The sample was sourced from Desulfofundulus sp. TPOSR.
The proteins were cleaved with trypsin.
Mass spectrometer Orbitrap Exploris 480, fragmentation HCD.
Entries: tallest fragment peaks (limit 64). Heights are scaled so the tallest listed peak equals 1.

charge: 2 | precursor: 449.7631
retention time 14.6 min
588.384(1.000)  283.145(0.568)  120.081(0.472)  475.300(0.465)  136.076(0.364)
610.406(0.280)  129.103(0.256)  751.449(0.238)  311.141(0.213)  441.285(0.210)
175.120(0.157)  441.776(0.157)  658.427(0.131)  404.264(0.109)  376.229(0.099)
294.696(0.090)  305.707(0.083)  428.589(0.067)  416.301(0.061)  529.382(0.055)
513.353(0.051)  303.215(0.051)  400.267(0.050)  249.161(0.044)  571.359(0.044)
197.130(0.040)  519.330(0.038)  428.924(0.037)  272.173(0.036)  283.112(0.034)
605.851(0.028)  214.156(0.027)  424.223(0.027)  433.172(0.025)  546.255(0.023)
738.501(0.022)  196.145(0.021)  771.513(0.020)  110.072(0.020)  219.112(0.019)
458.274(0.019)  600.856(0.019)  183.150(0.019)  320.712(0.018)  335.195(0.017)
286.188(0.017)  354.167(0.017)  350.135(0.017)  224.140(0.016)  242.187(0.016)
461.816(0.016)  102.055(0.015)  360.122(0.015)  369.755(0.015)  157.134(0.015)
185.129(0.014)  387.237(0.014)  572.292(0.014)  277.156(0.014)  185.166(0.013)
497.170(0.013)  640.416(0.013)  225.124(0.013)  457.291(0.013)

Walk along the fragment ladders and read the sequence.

From precursor m/z 449.7631 and charge 2+, the neutral mass comes to 897.512 Da.

Take water plus a proton (19.018) as the start and read the y series from the C-terminus:
y1 175.120: +156.102 = R
y2 303.215: +128.095 = K
y3 404.264: +101.049 = T
y4 475.300: +71.036 = A
y5 588.384: +113.084 = L/I
y6 751.449: +163.065 = Y
Intact peptide (MH+) less the final y ion: 147.07 = F

b ions, from the N-terminus, starting at a proton (1.007):
b2 311.141: +310.134 = a gap (could be F + Y, in either order)
b3 424.223: +113.082 = L/I

Match = FYLATKR, mass (calc.) = 897.507 Da. The mass differences alone cannot distinguish L from I.

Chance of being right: 99%
Annotation: 120.081 Imm-F | 136.076 Imm-Y | 157.134 internal LA-CO | 175.120 y1+ | 185.129 internal LA | 249.161 internal YL-CO | 277.156 internal YL | 283.145 a2+ | 286.188 y2-NH3+ | 294.696 y5++ | 303.215 y2+ | 311.141 b2+ | 376.229 y6++ | 387.237 y3-NH3+ | 404.264 y3+ | 424.223 b3+ | 457.291 y4-H2O+ | 458.274 y4-NH3+ | 475.300 y4+ | 571.359 y5-NH3+ | 588.384 y5+ | 751.449 y6+
Probably co-isolated: M[+15.9949]YDALKPIKPR/3 at m/z 449.92, with 272.173 y2+ | 400.267 y3+ | 497.170 b4+ | 513.353 y4+ | 610.406 y5+ | 738.501 y6+